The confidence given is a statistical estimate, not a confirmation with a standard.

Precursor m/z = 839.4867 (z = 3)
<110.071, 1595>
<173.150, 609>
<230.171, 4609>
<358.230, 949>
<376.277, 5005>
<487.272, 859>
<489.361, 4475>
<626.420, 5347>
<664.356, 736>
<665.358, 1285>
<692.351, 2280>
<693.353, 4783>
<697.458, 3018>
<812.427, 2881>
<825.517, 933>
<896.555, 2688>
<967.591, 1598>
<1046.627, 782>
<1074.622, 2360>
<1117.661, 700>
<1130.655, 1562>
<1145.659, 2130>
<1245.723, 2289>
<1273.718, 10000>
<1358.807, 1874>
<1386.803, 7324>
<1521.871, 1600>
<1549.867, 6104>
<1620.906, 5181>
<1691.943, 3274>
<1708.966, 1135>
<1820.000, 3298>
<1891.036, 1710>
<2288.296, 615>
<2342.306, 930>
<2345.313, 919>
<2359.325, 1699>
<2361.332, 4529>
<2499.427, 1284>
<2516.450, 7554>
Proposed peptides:
1. [TMT6plex]-QETK[TMT6plex]EAQLYAAQAHLK[TMT6plex] (99%)
Mass error: +0.6 ppm | Backbone bonds with an ion: 13 of 15 | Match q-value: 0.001 | Protein match: Nuclear autoantigenic sperm protein (NASP, P49321) | Measured neutral mass: 2515.438 Da | Order not shown by the fragments: T3-E5
Interpreted peaks: y1 376.28, y2 489.36, y3 626.42, y4 697.46, y5 825.52, y6 896.56, y7 967.59, y8 1130.66, b1 358.23, b2 487.27, b5 1074.62, b6 1145.66, b7 1273.72, b8 1386.80, b9 1549.87, b10 1620.91, b11 1691.94, b12 1820.00, b13 1891.04, a5 1046.63, a6 1117.66, a7 1245.72, a8 1358.81, a9 1521.87, precursor 2516.45, Imm-H 110.07, tag ion 230.17

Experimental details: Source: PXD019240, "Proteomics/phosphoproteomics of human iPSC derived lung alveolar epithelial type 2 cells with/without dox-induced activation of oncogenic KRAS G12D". Organism of origin: Homo sapiens. The proteins were cleaved with trypsin. The instrument used was Q Exactive HF-X. Charge deconvolution was applied to those fragments whose charge was readable.